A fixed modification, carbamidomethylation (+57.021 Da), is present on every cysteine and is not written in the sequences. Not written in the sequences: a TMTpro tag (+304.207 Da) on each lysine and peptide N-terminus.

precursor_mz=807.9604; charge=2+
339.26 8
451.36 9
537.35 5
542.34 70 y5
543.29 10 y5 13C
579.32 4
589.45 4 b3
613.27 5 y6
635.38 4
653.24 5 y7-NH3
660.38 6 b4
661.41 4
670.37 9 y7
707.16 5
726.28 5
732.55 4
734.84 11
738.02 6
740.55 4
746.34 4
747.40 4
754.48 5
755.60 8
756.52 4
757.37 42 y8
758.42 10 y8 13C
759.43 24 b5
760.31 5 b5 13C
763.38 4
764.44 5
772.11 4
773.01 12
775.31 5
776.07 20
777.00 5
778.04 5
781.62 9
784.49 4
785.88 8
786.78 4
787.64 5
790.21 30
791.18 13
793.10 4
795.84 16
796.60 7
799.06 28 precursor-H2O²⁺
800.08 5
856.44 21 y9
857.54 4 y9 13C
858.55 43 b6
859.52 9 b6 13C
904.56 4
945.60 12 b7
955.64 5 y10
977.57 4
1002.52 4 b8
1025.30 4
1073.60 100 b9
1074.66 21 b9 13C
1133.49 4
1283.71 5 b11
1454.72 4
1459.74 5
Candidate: ANVAVVSGAPLQGQ
Probability: 99%
Other possibilities: none found
Molecular formula: C64[13C]7H120N18[15N]2O22
Monoisotopic mass: 1613.9062 Da
Matched intensity: 61%
Cleavages seen: 8 of 13
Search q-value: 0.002
Organism: Homo sapiens
Residues whose order the peaks leave open: A1-V3, P10-L11, Q12-Q14

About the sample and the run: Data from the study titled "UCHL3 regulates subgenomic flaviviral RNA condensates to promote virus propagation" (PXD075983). Taxon: Homo sapiens. Sample details: strain: HEK293; material: streptavidin pulldown of cell lysate; extract: biotinylated proteins (BASU proximity labelling, streptavidin enrichment); mixed conditions: ZIKV sfRNA-BoxB or control RNA motif, Zika virus or mock infection. Digested with trypsin. Acquired on Q Exactive HF with CID. Low-resolution MS/MS; allow 0.5 m/z on fragment masses.